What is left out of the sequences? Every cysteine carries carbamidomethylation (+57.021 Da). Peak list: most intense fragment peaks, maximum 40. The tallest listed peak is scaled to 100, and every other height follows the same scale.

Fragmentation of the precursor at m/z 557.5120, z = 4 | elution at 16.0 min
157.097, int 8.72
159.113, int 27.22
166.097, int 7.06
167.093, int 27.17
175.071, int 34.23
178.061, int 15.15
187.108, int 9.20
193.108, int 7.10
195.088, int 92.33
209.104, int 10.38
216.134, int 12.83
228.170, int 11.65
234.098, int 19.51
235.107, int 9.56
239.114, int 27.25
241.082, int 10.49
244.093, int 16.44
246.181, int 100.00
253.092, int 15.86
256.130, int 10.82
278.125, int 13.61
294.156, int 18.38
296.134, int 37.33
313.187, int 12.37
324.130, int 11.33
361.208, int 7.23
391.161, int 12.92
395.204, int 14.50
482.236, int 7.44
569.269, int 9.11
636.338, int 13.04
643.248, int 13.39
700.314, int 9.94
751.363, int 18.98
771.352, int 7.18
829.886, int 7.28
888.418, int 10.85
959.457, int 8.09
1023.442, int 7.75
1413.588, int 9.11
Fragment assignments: {"b2": 175.071, "y2-H2O": 228.170, "y2": 246.181, "b3-H2O": 256.130, "internal-GHT-H2O": 278.125, "internal-VGH": 294.156, "internal-GHT": 296.134, "internal-PSK": 313.187, "internal-AHD": 324.130, "y3": 361.208, "internal-DFQ": 391.161, "internal-VGHT": 395.204, "b6": 569.269, "y5": 636.338, "internal-PSKEEE": 700.314, "y6": 751.363, "y14^2+": 829.886, "y7": 888.418, "y8": 959.457}
Assignment: SSVGHTPSKEEEAHDFQDVK
How sure: 90%
PTMs: none
Formula: C94H143N27O36
Theoretical neutral mass: 2226.0189 Da
Error: -0.0 ppm
Intensity explained: 50%
Measured neutral mass: 2226.019 Da
Order not shown by the fragments: V3-T6, P7-E12, F16-Q17, V19-K20

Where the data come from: The proteins were cleaved with trypsin. The spectra were recorded with HCD fragmentation.